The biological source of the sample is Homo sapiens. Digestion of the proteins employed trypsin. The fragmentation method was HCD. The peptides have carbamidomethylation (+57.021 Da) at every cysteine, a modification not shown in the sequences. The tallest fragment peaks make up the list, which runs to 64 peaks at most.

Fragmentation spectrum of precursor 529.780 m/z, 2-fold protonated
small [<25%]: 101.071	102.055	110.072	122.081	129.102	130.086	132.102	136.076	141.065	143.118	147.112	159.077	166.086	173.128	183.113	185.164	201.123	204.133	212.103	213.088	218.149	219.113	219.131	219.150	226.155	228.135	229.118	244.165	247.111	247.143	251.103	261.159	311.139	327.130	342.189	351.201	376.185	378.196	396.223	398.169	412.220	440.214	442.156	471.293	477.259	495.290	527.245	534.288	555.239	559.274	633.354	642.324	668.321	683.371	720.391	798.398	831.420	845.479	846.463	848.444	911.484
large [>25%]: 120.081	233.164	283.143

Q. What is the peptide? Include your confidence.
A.
  FLDPN[Deamidated]NIPK [highly likely, 95%]
  FLDPNN[Deamidated]IPK [less likely, 5%]
Positional isomers that this scan does not fully resolve.

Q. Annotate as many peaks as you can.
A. 120.081 [imm. F]; 129.102 [y1-18]; 130.086 [y1-17]; 147.112 [y1]; 201.123 [int. LD-28]; 213.088 [int. DP]; 226.155 [y2-18]; 228.135 [int. NI]; 229.118 [int. LD]; 233.164 [a2]; 244.165 [y2]; 261.159 [b2]; 327.130 [int. PN[Deamidated]N]; 342.189 [y6^2]; 376.185 [b3]; 440.214 [int. PN[Deamidated]NI]; 442.156 [int. DPN[Deamidated]N]; 471.293 [y4]; 683.371 [y6]; 798.398 [y7]; 911.484 [y8]

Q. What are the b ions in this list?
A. b2 and b3.

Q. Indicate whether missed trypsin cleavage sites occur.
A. The peptide contains none.

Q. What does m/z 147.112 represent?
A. The annotation at m/z 147.112 is y1, which stands for the last residue (K), charge 1+.

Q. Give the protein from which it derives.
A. Dolichyl pyrophosphate Glc1Man9GlcNAc2 alpha-1,3-glucosyltransferase (ALG8, Q9BVK2), residues 305 to 313.